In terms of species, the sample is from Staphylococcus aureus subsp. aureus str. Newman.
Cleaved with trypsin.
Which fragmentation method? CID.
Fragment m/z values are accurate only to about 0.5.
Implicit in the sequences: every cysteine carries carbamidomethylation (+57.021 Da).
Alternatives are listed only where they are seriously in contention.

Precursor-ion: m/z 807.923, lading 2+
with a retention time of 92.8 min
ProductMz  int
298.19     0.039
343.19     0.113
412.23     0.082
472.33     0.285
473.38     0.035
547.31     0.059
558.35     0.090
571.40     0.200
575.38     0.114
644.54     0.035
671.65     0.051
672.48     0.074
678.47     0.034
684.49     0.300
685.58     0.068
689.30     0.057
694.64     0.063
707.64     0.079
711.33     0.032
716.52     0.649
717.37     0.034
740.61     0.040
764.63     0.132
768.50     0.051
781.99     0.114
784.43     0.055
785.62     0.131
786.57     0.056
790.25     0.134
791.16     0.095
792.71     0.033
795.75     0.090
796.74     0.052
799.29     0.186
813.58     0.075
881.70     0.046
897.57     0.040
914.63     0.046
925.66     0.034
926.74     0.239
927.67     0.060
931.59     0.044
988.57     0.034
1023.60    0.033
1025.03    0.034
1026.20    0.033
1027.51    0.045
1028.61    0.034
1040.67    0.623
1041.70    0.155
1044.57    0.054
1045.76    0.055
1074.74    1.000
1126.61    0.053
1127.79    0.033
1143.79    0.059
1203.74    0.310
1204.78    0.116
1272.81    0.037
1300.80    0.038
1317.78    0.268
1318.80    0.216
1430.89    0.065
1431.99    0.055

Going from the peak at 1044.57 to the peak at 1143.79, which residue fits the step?
A gap of 99.22 fits valine (V), residue mass 99.07.

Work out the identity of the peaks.
1040.67 is y9+, 1203.74 is y10+, 684.49 is y6+, 472.33 is y4+, 1317.78 is y11+, 926.74 is y8+, 1318.80 is y11+ M+1, 571.40 is y5+, 799.29 is parent-H2O++, 1041.70 is y9+ M+1, 764.63 is y13++, 785.62 is b7-NH3+, 1204.78 is y10+ M+1, 575.38 is b5+, 343.19 is y3+, 558.35 is b5-NH3+, 412.23 is b4+, 813.58 is y7+, 672.48 is b6-NH3+, 685.58 is y6+ M+1, 927.67 is y8+ M+1, 1143.79 is b10+, 547.31 is a5+, 689.30 is b6+, 786.57 is b7-NH3+ M+1, 784.43 is b7-H2O+, 1044.57 is b9+, 1126.61 is b10-NH3+, 914.63 is b8-NH3+, 1027.51 is b9-NH3+, 931.59 is b8+, 298.19 is b3+, 1300.80 is y11-NH3+, 1272.81 is b11+, 473.38 is y4+ M+1, 1028.61 is b9-NH3+ M+1, 1023.60 is y9-NH3+, 1127.79 is b10-NH3+ M+1

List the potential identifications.
1) SPINYNLELVESAR(+10.01) | 0.99

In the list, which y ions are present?
y3, y4, y5, y6, y7, y8, y9, y10, y11 and y13.

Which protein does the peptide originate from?
Cysteine--tRNA ligase (cysS, A6QEI2), residues 299 to 312.

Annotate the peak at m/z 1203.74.
The ion at m/z 1203.74 is y10+, corresponding to the last 10 residues (YNLELVESAR), charge 1+.

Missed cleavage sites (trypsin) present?
Count: 0.